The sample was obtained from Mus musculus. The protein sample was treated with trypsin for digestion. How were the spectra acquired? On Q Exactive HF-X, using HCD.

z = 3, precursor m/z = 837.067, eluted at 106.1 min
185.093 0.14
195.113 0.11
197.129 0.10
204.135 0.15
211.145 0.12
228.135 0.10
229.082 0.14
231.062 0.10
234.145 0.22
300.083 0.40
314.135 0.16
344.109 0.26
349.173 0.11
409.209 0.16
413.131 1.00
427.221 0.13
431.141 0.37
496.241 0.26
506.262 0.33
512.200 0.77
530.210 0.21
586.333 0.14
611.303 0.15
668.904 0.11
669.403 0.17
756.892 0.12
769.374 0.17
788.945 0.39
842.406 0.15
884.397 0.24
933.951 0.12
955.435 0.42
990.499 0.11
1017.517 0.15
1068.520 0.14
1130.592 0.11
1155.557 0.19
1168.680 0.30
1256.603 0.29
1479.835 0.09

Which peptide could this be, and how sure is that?
[Acetyl]-ADDSVLPSPSEITSLADSSVFDSK (prob. 0.99)

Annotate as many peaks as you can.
{"413.13": "b4-H2O", "512.20": "b5-H2O", "955.44": "y9", "431.14": "b4", "1256.60": "y12", "344.11": "b3", "496.24": "y4", "884.40": "y8", "234.15": "y2", "530.21": "b5", "1155.56": "y11", "769.37": "y7", "314.14": "int PSE", "611.30": "int PSPSEI", "185.09": "int PS", "1068.52": "y10", "229.08": "b2", "427.22": "int PSEI", "211.15": "int LP", "933.95": "y18²⁺", "349.17": "y3", "990.50": "y19²⁺", "231.06": "int DD"}

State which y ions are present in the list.
y2, y3, y4, y7, y8, y9, y10, y11, y12, y18 and y19.

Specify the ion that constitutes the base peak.
The peak at m/z 413.131 is the ion b4-H2O, which here means the first 4 residues (ADDS), charge 1+ after loss of water.

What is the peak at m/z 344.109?
The peak at m/z 344.109 is b3: the first 3 residues (ADD), charge 1+.